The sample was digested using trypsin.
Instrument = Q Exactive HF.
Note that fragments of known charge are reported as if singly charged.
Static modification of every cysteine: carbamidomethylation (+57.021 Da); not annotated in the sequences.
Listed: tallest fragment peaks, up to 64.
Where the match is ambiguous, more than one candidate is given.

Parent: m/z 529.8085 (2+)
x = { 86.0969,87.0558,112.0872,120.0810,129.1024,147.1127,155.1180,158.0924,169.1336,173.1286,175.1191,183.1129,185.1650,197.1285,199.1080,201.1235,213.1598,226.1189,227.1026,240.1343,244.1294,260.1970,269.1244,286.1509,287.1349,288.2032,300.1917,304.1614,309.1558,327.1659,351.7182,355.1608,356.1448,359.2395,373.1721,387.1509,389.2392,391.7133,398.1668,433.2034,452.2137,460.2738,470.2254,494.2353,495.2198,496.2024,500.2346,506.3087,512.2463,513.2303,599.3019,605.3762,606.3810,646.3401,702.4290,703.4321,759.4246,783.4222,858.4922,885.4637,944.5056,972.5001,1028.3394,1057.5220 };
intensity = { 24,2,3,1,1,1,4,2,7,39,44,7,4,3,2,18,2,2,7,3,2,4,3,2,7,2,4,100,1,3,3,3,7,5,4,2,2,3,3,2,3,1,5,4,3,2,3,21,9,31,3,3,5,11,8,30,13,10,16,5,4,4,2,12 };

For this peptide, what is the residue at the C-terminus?
Lysine, symbol K.

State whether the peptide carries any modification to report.
No.

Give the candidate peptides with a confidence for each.
SIVLDAAELK (prob. 99%)

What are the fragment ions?
Imm-L/I at 86.10 | y1-H2O at 129.10 | y1 at 147.11 | a2 at 173.13 | b2-H2O at 183.11 | b2 at 201.12 | y2 at 260.20 | b3 at 300.19 | internal-DAAE at 387.15 | y3 at 389.24 | y4 at 460.27 | y6 at 646.34 | y7 at 759.42 | y8 at 858.49

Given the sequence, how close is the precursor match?
The computed m/z is 529.8082; the error is therefore +0.5 ppm.

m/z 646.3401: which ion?
The ion y6 gives the peak at m/z 646.3401; it corresponds to the last 6 residues (DAAELK), charge 1+.

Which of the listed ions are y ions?
y1, y2, y3, y4, y6, y7 and y8.

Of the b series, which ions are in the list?
b2 and b3.